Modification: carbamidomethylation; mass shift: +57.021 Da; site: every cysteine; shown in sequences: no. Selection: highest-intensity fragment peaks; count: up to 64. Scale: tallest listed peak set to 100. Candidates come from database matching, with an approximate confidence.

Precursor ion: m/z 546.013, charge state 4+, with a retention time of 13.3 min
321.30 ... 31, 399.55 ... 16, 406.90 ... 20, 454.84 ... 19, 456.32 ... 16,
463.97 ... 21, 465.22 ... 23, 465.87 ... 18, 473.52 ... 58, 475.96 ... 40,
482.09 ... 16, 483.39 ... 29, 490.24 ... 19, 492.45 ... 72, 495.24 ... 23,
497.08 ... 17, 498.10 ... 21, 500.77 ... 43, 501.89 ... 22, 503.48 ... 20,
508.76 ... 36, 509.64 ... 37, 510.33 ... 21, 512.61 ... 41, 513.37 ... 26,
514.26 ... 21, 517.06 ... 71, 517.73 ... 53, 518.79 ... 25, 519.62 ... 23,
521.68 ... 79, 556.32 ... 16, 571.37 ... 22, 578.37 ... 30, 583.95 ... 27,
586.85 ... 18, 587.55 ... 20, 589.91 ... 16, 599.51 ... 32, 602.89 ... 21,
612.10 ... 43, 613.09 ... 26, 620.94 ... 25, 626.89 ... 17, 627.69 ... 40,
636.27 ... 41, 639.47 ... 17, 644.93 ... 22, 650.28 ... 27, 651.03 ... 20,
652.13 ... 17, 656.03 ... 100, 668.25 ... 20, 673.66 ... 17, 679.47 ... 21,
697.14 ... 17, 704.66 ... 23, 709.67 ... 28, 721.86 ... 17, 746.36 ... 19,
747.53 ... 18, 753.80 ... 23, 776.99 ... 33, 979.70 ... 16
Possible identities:
  DTSKVM[Oxidation]NHICSKQDSISSK: 99%
Mods: oxidation on M6; Monoisotopic mass: 2180.0202 Da; Matched intensity: 20%; Protein match: Afamin (AFM, P43652); Residues: 280-298; Taxon: Homo sapiens; Observed mass: 2180.023 Da
Peak assignments: y3+ = 321.30; b12+++ = 473.52; b9++ or y5+ = 521.68; y11++ or y16+++ = 626.89; y6+ = 636.27; y17+++ = 656.03; b12++ = 709.67; y9+ = 979.70

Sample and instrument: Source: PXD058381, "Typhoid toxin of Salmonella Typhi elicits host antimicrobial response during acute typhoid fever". Organism: Homo sapiens. The peptides come from proteins digested with trypsin. Acquisition: CID on LTQ Orbitrap Elite. Expect fragment mass errors of up to 0.5 m/z.